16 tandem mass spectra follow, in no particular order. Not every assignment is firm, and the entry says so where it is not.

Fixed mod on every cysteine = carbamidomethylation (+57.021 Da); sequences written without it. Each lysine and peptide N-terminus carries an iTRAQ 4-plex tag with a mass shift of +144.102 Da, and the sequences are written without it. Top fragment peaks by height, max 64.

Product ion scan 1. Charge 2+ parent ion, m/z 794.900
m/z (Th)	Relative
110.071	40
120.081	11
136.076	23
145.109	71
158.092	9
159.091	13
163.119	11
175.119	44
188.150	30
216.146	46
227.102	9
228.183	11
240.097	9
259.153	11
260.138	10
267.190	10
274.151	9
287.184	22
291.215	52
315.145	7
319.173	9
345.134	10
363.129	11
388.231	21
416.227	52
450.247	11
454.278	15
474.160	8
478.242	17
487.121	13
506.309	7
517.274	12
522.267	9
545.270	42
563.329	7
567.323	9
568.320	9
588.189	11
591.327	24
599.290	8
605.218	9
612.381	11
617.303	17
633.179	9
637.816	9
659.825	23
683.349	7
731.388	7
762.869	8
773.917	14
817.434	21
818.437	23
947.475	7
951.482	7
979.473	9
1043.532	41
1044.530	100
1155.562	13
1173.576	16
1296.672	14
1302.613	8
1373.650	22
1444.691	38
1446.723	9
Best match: AAEEPEAGAWLGSR at M+1
Confidence: very high, 99%
Molecular formula: C66[13C]3H106N19[15N]O23; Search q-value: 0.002; Order taken from the database: P5-E6, A7-L11, G12-S13
Assignments: 145.109 -> intact tag, 158.092 -> y1-NH3, 159.091 -> imm(W), 175.119 -> y1, 188.150 -> a1, 216.146 -> b1, 287.184 -> b2, 315.145 -> internal GAW, 319.173 -> y3, 388.231 -> a3, 416.227 -> b3, 517.274 -> a4, 522.267 -> y10(2+), 545.270 -> b4, 817.434 -> y8, 818.437 -> y8+i, 1043.532 -> y10, 1044.530 -> y10+i

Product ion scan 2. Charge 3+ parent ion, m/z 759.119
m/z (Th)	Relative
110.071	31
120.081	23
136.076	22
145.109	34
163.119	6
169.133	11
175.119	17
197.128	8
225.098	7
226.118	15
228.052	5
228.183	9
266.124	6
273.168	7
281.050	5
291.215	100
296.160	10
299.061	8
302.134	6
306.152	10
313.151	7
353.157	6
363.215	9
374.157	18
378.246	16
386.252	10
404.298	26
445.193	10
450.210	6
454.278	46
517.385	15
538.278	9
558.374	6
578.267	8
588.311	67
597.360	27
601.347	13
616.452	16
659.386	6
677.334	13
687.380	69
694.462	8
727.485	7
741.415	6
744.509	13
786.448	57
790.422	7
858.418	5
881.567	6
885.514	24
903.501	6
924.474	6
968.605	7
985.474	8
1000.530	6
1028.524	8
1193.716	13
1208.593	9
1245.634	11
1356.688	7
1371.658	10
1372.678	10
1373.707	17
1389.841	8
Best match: LQSDVVVPVPQSHQVLIK at M+1
Confidence: very high, 99%
Molecular formula: C98[13C]6H176N26[15N]2O28; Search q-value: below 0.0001; Order taken from the database: L1-Q2, S3-D4, P8-V9, P10-Q11
Assignments: 110.071 -> imm(H), 145.109 -> intact tag, 169.133 -> internal VP-CO, 197.128 -> internal VP, 225.098 -> internal SH, 226.118 -> internal PQ, 266.124 -> internal HQ, 291.215 -> y1, 302.134 -> internal SDV, 313.151 -> internal PQS, 353.157 -> internal QSH, 386.252 -> b2, 404.298 -> y2, 450.210 -> internal PQSH, 517.385 -> y3, 578.267 -> internal PQSHQ, 588.311 -> b4, 597.360 -> y9(2+), 616.452 -> y4, 659.386 -> a5, 677.334 -> internal PQSHQV, 687.380 -> b5, 727.485 -> y5-NH3, 744.509 -> y5, 786.448 -> b6, 881.567 -> y6, 885.514 -> b7, 968.605 -> y7, 1193.716 -> y9, 1389.841 -> y11

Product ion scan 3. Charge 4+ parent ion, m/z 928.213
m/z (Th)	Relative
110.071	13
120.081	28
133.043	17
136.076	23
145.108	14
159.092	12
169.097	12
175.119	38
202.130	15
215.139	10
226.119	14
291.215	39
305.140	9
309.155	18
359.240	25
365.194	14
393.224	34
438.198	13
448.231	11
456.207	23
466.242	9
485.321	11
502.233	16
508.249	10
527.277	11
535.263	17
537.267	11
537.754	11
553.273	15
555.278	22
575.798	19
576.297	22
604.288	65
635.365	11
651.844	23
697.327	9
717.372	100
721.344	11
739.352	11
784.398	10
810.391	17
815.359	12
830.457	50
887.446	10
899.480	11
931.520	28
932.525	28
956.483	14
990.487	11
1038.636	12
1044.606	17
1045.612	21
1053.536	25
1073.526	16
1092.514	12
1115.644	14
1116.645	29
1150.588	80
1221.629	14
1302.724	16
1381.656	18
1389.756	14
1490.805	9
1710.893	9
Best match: CLGELICTLNAANVPAGTEVVCAPPTAYIDFAR at M+2
Confidence: low, 45%
Runners-up: CLGELICTLNAAN[Deamidated]VPAGTEVVCAPPTAYIDFAR at M+1 (very low, 20%); CLGELICTLN[Deamidated]AANVPAGTEVVCAPPTAYIDFAR at M+1 (very low, 20%)
Deamidation and a 13C precursor both add about 1 Da.
Assignments, assuming the first: 120.081 -> imm(F), 133.043 -> imm(C(cam)), 136.076 -> imm(Y), 145.108 -> intact tag, 169.097 -> internal PA, 175.119 -> y1, 215.139 -> internal TL, 226.119 -> internal PAG, 305.140 -> b1, 393.224 -> y3, 456.207 -> internal PAGTE, 508.249 -> y4, 527.277 -> y9(2+), 555.278 -> internal PAGTEV, 575.798 -> y10(2+), 576.297 -> a4, 604.288 -> b4, 717.372 -> b5, 784.398 -> y6, 830.457 -> b6, 956.483 -> y8, 990.487 -> b7, 1053.536 -> y9, 1073.526 -> b8-H2O, 1150.588 -> y10, 1221.629 -> y11, 1381.656 -> y12

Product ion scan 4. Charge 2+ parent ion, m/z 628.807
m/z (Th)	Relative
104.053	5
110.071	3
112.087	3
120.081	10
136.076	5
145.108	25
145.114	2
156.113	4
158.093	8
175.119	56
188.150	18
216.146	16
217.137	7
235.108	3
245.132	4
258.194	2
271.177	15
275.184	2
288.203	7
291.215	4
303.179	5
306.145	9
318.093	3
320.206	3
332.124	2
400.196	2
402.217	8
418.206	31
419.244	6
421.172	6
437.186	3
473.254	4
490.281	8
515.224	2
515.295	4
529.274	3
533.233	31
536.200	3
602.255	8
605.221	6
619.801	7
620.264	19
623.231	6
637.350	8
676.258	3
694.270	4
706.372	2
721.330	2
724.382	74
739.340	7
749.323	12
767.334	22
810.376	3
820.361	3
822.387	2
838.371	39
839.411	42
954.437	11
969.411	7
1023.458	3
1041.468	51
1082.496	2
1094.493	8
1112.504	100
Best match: ASDDSFAMIR
Confidence: very high, 99%
Molecular formula: C50[13C]3H85N14[15N]O18S; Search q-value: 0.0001; Order taken from the database: none
Assignments: 104.053 -> imm(M), 112.087 -> imm(R-NH3), 120.081 -> imm(F), 145.108 -> intact tag, 158.093 -> y1-NH3, 175.119 -> y1, 188.150 -> a1, 216.146 -> b1, 217.137 -> internal MI-CO, 235.108 -> internal SF, 245.132 -> internal MI, 271.177 -> y2-NH3, 275.184 -> a2, 288.203 -> y2, 303.179 -> b2, 306.145 -> internal SFA, 318.093 -> internal SDD, 400.196 -> b3-H2O, 402.217 -> y3-NH3, 418.206 -> b3, 419.244 -> y3, 421.172 -> internal DSFA, 437.186 -> internal SFAM, 473.254 -> y4-NH3, 490.281 -> y4, 515.224 -> b4-H2O, 533.233 -> b4, 602.255 -> b5-H2O, 619.801 -> prec-H2O(2+), 620.264 -> b5, 637.350 -> y5, 706.372 -> y6-H2O, 724.382 -> y6, 739.340 -> a6, 749.323 -> b6-H2O, 767.334 -> b6, 810.376 -> a7, 820.361 -> b7-H2O, 822.387 -> y7-NH3, 838.371 -> b7, 839.411 -> y7, 954.437 -> y8, 969.411 -> b8, 1023.458 -> y9-H2O, 1041.468 -> y9, 1082.496 -> b9

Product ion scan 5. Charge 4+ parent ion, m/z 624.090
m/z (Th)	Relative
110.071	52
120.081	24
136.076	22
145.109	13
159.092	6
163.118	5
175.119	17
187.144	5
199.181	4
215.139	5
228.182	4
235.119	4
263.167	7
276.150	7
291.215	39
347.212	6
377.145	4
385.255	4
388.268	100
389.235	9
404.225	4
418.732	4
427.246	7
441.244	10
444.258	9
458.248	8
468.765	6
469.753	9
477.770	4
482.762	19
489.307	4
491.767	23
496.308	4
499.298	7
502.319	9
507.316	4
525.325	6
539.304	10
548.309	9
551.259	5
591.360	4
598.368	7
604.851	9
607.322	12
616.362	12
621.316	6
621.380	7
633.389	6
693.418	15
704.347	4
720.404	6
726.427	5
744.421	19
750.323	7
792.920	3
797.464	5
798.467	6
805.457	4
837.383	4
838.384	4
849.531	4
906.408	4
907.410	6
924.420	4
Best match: MLINQHTLLFGGDTNPAHPK at M+1
Confidence: very high, 99%
Molecular formula: C106[13C]6H178N30[15N]2O30S; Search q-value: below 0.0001; Order taken from the database: F10-D13, T14-N15, P16-A17
Assignments: 110.071 -> imm(H), 120.081 -> imm(F), 145.109 -> intact tag, 187.144 -> internal TL-CO, 215.139 -> internal TL, 235.119 -> internal HP, 263.167 -> y3(2+), 276.150 -> b1, 291.215 -> y1, 347.212 -> y5(2+), 377.145 -> internal FGGD, 388.268 -> y2, 389.235 -> b2, 441.244 -> b6(2+), 482.762 -> b7-H2O(2+), 491.767 -> b7(2+), 502.319 -> b3, 507.316 -> y3-H2O, 525.325 -> y3, 539.304 -> b8-H2O(2+), 548.309 -> b8(2+), 604.851 -> b9(2+), 616.362 -> b4, 693.418 -> y5, 744.421 -> b5, 792.920 -> b13(2+)

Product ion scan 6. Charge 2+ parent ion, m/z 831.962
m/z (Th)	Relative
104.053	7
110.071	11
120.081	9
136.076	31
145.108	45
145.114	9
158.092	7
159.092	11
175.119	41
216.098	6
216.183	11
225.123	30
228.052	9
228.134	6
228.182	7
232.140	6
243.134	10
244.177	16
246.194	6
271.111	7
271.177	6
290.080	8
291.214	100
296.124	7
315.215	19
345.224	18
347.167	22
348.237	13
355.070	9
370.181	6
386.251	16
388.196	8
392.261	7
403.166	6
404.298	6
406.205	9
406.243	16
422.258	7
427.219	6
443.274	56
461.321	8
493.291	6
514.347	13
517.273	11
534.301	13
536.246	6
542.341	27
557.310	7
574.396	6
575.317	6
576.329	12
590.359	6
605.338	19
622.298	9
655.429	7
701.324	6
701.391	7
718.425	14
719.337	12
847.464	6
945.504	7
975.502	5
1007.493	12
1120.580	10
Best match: VAAGVLCELAQDK at M+1
Confidence: very high, 99%
Molecular formula: C66[13C]6H124N18[15N]2O22S; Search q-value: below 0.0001; Order taken from the database: none
Assignments: 145.108 -> intact tag, 216.183 -> a1, 225.123 -> internal EL-H2O, 228.134 -> internal AGV, 243.134 -> internal EL, 244.177 -> b1, 290.080 -> internal CE, 291.214 -> y1, 315.215 -> b2, 386.251 -> b3, 403.166 -> internal LCE, 406.243 -> y2, 443.274 -> b4, 514.347 -> a5, 517.273 -> y3-NH3, 534.301 -> y3, 542.341 -> b5, 605.338 -> y4, 655.429 -> b6, 701.391 -> y5-NH3, 718.425 -> y5, 847.464 -> y6, 1007.493 -> y7, 1120.580 -> y8

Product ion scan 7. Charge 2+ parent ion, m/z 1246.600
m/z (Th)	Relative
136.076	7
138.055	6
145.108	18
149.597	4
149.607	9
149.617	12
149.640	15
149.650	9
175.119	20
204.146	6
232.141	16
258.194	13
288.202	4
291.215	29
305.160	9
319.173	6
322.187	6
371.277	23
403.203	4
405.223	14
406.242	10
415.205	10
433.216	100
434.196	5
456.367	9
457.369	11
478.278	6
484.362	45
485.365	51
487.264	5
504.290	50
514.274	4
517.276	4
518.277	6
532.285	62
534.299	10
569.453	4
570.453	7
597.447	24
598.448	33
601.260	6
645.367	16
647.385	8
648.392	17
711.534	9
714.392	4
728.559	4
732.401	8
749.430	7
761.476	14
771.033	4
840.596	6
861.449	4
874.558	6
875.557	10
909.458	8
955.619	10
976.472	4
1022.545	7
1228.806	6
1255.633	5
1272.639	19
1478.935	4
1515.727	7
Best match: SSNVLSEDQDSYLCNVTLFR at M+1
Confidence: very high, 99%
Molecular formula: C103[13C]3H167N28[15N]O38S; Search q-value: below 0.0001; Order taken from the database: Q9-D10, S11-Y12, N15-L18
Assignments: 136.076 -> imm(Y), 145.108 -> intact tag, 175.119 -> y1, 204.146 -> a1, 232.141 -> b1, 305.160 -> y2-NH3, 319.173 -> b2, 322.187 -> y2, 405.223 -> a3, 415.205 -> b3-H2O, 433.216 -> b3, 504.290 -> a4, 514.274 -> b4-H2O, 532.285 -> b4, 645.367 -> b5, 714.392 -> b6-H2O, 732.401 -> b6, 749.430 -> y6, 861.449 -> b7, 909.458 -> y7, 976.472 -> b8, 1022.545 -> y8, 1272.639 -> y10, 1515.727 -> y12

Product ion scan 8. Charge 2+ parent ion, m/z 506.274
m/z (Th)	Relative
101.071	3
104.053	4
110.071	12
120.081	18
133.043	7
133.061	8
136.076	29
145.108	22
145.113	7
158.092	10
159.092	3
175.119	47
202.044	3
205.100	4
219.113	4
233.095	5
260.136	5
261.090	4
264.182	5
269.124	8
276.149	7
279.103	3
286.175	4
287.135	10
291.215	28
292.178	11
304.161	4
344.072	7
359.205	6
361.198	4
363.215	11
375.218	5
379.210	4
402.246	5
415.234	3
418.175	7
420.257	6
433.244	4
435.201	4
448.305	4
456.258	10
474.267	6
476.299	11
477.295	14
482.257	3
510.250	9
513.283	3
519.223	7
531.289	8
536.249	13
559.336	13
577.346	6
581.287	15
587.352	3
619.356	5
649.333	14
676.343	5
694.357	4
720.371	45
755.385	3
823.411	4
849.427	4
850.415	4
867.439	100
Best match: FAITMER
Confidence: very high, 99%
Molecular formula: C42[13C]3H74N11[15N]O12S; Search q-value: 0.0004; Order taken from the database: none
Assignments: 104.053 -> imm(M), 120.081 -> imm(F), 145.108 -> intact tag, 158.092 -> y1-NH3, 175.119 -> y1, 264.182 -> a1, 286.175 -> internal AIT, 287.135 -> y2-NH3, 292.178 -> b1, 304.161 -> y2, 363.215 -> b2, 418.175 -> y3-NH3, 435.201 -> y3, 448.305 -> a3, 476.299 -> b3, 519.223 -> y4-NH3, 536.249 -> y4, 559.336 -> b4-H2O, 577.346 -> b4, 649.333 -> y5, 720.371 -> y6

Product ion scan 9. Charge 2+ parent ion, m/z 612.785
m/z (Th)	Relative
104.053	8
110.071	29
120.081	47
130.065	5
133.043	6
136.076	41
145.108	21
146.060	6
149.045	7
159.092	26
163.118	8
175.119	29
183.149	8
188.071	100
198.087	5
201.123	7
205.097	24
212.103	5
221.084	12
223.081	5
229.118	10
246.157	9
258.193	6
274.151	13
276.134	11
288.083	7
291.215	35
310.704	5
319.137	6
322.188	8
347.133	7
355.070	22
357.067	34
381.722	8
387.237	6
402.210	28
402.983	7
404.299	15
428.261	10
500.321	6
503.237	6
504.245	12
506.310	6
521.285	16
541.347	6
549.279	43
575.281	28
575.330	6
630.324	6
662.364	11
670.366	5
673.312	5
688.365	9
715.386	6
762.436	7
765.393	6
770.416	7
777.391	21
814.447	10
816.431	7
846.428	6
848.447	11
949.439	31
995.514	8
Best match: EQFLDGDAW
Confidence: very high, 99%
Molecular formula: C53[13C]3H77N12[15N]O18; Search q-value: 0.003; Order taken from the database: G6-D7
Assignments: 120.081 -> imm(F), 145.108 -> intact tag, 159.092 -> imm(W), 205.097 -> y1, 246.157 -> a1, 274.151 -> b1, 276.134 -> y2, 288.083 -> internal DGD, 402.210 -> b2, 504.245 -> internal QFLD, 521.285 -> a3, 549.279 -> b3, 662.364 -> b4, 777.391 -> b5, 949.439 -> b7

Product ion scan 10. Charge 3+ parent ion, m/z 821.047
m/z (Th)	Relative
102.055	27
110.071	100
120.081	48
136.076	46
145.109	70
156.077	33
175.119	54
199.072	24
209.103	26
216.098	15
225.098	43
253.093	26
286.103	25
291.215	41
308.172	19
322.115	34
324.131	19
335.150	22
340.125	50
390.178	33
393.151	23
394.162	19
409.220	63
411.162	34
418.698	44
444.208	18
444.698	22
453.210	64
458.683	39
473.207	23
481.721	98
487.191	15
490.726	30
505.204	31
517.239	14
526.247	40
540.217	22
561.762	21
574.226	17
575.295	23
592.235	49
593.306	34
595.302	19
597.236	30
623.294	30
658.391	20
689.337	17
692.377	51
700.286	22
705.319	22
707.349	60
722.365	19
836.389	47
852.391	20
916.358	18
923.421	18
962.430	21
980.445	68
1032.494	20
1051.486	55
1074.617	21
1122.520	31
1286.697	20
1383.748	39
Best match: YTPSNESGAAASESLFISN[Deamidated]HAY
Confidence: very high, 99%
Molecular formula: C105[13C]3H157N26[15N]O39; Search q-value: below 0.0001; Order taken from the database: P3-S4, A11-L15, H20-Y22
Assignments: 102.055 -> imm(E), 110.071 -> imm(H), 120.081 -> imm(F), 136.076 -> imm(Y), 145.109 -> intact tag, 216.098 -> internal SGA, 308.172 -> b1, 322.115 -> internal SN[Deamidated]H-H2O, 324.131 -> internal N[Deamidated]HA, 340.125 -> internal SN[Deamidated]H, 390.178 -> y3, 409.220 -> b2, 411.162 -> internal SN[Deamidated]HA, 453.210 -> internal ISN[Deamidated]H, 487.191 -> y4-H2O, 505.204 -> y4, 574.226 -> y5-H2O, 575.295 -> b4-H2O, 592.235 -> y5, 593.306 -> b4, 689.337 -> b5-H2O, 705.319 -> y6, 707.349 -> b5, 836.389 -> b6, 852.391 -> y7, 923.421 -> b7, 962.430 -> b8-H2O, 980.445 -> b8, 1051.486 -> b9, 1122.520 -> b10

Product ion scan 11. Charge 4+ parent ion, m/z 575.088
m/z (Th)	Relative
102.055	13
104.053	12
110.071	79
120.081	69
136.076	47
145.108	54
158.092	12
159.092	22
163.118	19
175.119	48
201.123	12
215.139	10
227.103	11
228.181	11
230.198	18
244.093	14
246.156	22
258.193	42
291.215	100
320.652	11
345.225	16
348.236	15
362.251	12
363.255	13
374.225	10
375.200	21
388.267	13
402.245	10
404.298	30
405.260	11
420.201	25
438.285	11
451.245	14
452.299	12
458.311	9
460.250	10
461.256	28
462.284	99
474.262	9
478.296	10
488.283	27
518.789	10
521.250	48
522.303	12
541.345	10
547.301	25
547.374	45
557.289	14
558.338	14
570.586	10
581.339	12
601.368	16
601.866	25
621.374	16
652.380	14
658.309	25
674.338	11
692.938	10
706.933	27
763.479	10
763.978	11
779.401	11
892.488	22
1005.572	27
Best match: TEILSLEKPLLLHTGMGR at M+1
Confidence: very high, 99%
Molecular formula: C97[13C]6H178N26[15N]2O28S; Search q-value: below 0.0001; Order taken from the database: S5-K8, P9-L10, G15-G17
Assignments: 102.055 -> imm(E), 104.053 -> imm(M), 110.071 -> imm(H), 145.108 -> intact tag, 158.092 -> y1-NH3, 175.119 -> y1, 246.156 -> b1, 320.652 -> y6-H2O(2+), 375.200 -> b2, 420.201 -> y4, 488.283 -> b3, 521.250 -> y5, 570.586 -> prec-NH3(4+), 601.368 -> b4, 601.866 -> b8(2+), 658.309 -> y6, 706.933 -> b10(2+), 763.479 -> b11(2+), 763.978 -> b11(2+)+i

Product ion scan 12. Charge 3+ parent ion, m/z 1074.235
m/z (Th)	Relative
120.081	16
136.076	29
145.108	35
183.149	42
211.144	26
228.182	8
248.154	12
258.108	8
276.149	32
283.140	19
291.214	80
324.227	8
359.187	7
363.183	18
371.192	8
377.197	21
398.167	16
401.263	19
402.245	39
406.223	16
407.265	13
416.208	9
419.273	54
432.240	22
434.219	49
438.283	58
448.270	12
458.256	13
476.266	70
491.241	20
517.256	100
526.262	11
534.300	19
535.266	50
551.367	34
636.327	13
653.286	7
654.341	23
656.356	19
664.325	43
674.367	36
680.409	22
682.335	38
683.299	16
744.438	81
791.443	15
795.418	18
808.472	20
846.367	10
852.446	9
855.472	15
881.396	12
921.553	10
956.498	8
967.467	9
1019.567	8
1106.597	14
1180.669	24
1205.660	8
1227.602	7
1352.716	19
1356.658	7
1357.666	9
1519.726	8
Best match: MTVPTPGQDGVEYPILTAVSFQPLDQK at M+1
Confidence: very high, 99%
Molecular formula: C140[13C]6H231N33[15N]2O44S; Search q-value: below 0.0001; Order taken from the database: P4-T5, P6-Q8, D9-V11, P14-A18, F21-Q22, P23-L24
Assignments: 120.081 -> imm(F), 136.076 -> imm(Y), 145.108 -> intact tag, 183.149 -> internal PI-CO, 211.144 -> internal PI, 248.154 -> a1, 276.149 -> b1, 283.140 -> internal PGQ, 291.214 -> y1, 324.227 -> internal PIL, 359.187 -> b2-H2O, 377.197 -> b2, 398.167 -> internal PGQD, 401.263 -> y2-H2O, 402.245 -> y2-NH3, 419.273 -> y2, 448.270 -> a3, 458.256 -> b3-H2O, 476.266 -> b3, 534.300 -> y3, 656.356 -> b5-H2O, 674.367 -> b5, 744.438 -> y5, 855.472 -> y6-NH3, 956.498 -> b8, 1019.567 -> y7, 1106.597 -> y8, 1205.660 -> y9, 1227.602 -> b11, 1356.658 -> b12, 1357.666 -> b12+i, 1519.726 -> b13

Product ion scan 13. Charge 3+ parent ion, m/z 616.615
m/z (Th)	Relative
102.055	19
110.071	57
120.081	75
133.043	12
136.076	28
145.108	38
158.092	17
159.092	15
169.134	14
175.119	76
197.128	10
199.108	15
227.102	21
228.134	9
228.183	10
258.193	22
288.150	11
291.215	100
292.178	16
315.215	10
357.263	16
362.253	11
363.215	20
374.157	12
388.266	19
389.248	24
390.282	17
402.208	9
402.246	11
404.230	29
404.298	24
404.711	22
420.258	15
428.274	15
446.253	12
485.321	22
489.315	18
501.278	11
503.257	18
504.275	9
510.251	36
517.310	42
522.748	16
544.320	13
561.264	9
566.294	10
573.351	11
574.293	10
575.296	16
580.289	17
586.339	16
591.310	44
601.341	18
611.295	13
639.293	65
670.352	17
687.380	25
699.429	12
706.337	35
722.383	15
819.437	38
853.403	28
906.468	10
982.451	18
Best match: FAM[Oxidation]EPEEFDSDTLR at M+1
Confidence: very high, 99%
Molecular formula: C77[13C]3H119N18[15N]O29S; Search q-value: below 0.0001; Order taken from the database: P5-E6, T12-L13
Assignments: 102.055 -> imm(E), 120.081 -> imm(F), 145.108 -> intact tag, 158.092 -> y1-NH3, 175.119 -> y1, 292.178 -> b1, 363.215 -> b2, 389.248 -> y3, 446.253 -> b3-CH4SO, 504.275 -> y4, 510.251 -> b3, 575.296 -> b4-CH4SO, 591.310 -> y5, 611.295 -> a4, 639.293 -> b4, 706.337 -> y6, 853.403 -> y7, 982.451 -> y8

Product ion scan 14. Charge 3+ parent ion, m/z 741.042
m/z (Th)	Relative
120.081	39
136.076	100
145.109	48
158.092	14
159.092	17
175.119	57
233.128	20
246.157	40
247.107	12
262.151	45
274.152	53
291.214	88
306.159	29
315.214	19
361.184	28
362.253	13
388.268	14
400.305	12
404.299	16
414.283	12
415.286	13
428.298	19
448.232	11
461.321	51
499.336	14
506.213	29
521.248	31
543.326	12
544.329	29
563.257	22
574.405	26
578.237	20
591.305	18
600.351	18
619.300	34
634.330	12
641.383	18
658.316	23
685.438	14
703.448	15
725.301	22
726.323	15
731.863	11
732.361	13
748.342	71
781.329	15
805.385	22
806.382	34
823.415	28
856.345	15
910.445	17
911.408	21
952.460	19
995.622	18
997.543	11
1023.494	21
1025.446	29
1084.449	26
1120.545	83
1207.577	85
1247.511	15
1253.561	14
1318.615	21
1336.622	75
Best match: GSCGLEYNLDYTELGLK at M+1
Confidence: very high, 99%
Molecular formula: C92[13C]6H154N22[15N]2O32S; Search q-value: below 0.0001; Order taken from the database: G1-G4, L9-D10, Y11-T12
Assignments: 136.076 -> imm(Y), 145.109 -> intact tag, 291.214 -> y1, 404.299 -> y2, 461.321 -> y3, 506.213 -> b4, 574.405 -> y4, 591.305 -> a5, 619.300 -> b5, 685.438 -> y5-H2O, 703.448 -> y5, 748.342 -> b6, 911.408 -> b7, 1025.446 -> b8, 1253.561 -> b10

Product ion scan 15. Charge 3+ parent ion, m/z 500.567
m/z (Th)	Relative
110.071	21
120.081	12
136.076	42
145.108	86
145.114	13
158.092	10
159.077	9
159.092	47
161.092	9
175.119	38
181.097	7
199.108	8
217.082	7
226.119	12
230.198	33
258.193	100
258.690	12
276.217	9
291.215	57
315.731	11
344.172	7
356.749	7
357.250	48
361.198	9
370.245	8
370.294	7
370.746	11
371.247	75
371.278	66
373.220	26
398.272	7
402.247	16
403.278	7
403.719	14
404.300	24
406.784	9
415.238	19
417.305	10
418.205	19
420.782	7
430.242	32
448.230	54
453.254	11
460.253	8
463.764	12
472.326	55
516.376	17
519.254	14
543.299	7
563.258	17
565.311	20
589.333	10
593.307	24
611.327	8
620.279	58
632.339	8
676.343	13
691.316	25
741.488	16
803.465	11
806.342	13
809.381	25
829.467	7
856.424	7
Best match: LN[Deamidated]GYTDAGDSWR
Confidence: very high, 99%
Molecular formula: C62[13C]3H94N17[15N]O23; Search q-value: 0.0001; Order taken from the database: none
Assignments: 136.076 -> imm(Y), 145.108 -> intact tag, 158.092 -> y1-NH3, 159.092 -> imm(W), 175.119 -> y1, 217.082 -> internal TD, 230.198 -> a1, 258.193 -> b1, 344.172 -> y2-NH3, 361.198 -> y2, 373.220 -> b2, 402.247 -> a3, 430.242 -> b3, 448.230 -> y3, 563.258 -> y4, 565.311 -> a4, 593.307 -> b4, 620.279 -> y5, 676.343 -> b5-H2O, 691.316 -> y6, 806.342 -> y7, 809.381 -> b6

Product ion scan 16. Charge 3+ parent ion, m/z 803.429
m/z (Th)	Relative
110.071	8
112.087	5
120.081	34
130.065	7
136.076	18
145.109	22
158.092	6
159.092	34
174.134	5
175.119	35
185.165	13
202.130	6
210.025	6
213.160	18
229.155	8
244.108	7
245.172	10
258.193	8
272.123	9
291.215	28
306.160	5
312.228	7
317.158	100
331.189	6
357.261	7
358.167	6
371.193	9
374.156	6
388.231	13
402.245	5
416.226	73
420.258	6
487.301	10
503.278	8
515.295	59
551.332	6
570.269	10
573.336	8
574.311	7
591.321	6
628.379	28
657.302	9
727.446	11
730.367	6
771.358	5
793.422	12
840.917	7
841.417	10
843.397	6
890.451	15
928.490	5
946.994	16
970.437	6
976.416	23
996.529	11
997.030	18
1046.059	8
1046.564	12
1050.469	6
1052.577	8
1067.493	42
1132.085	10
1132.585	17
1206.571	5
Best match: GDVVIVLTGWRPGSGFTNTMR at M+1
Confidence: very high, 99%
Molecular formula: C104[13C]3H171N30[15N]O30S; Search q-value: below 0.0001; Order taken from the database: L7-R11, G13-T19
Assignments: 112.087 -> imm(R-NH3), 120.081 -> imm(F), 145.109 -> intact tag, 158.092 -> y1-NH3, 159.092 -> imm(W), 174.134 -> a1, 175.119 -> y1, 185.165 -> internal VI-CO, 202.130 -> b1, 213.160 -> internal VI, 244.108 -> internal GW, 306.160 -> y2, 312.228 -> internal VVI, 317.158 -> b2, 388.231 -> a3, 416.226 -> b3, 487.301 -> a4, 515.295 -> b4, 628.379 -> b5, 727.446 -> b6, 840.917 -> y15(2+), 841.417 -> y15(2+)+i, 890.451 -> y16(2+), 946.994 -> y17(2+), 970.437 -> y9, 996.529 -> y18(2+), 997.030 -> y18(2+)+i, 1046.059 -> y19(2+), 1046.564 -> y19(2+)+i, 1050.469 -> y10-NH3, 1067.493 -> y10, 1206.571 -> y11-NH3

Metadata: Sample species: Mus musculus. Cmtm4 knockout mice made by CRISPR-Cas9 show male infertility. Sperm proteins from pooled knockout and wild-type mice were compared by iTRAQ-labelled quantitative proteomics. Cleavage enzyme: trypsin. Mass spectrometer: Q Exactive.